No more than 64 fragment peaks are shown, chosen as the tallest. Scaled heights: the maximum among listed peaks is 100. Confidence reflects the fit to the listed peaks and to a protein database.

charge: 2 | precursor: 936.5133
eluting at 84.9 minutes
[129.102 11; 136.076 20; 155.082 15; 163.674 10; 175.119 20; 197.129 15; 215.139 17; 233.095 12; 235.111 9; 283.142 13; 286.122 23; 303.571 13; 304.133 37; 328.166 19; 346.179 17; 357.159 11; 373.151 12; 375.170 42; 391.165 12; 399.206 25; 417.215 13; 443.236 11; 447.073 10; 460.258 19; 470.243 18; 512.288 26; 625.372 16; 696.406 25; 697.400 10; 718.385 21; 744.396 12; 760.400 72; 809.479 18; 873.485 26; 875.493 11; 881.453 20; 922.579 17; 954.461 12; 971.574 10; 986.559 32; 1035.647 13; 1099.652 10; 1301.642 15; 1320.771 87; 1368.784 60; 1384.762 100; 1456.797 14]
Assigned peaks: 175.119: y1, 197.129: b2-18, 215.139: b2, 286.122: int(PGM), 304.133: int(TMA), 328.166: b3-18, 346.179: b3, 357.159: int(APGM), 375.170: int(TMAA), 399.206: b4-18, 417.215: b4, 470.243: b5-18, 512.288: int(PGMIL), 625.372: int(PGMILL), 696.406: y6-64, 760.400: y6, 873.485: y7, 986.559: y8, 1035.647: y9-64, 1099.652: y9, 1320.771: y12-64, 1384.762: y12
First choice: ITMAAPGMILLPVLM[+15.9949]ER
Probability: 99%
Lower-ranked matches: n/a
PTMs: oxidation on M15 | Calculated monoisotopic mass: 1871.0083 Da | Bond coverage: 9 of 16 | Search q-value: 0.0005 | Source protein: Sideroflexin-2 (SFXN2, Q5EA43) | Species: Bos taurus

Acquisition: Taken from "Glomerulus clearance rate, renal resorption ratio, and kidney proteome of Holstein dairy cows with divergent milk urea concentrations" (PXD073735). The sample originates from Bos taurus. The sample: strain: German Holstein; material: kidney cortex and medulla; medium: total mixed ration, 15% crude protein. Digestion enzyme: trypsin. Measurements were performed with Q Exactive HF as the instrument.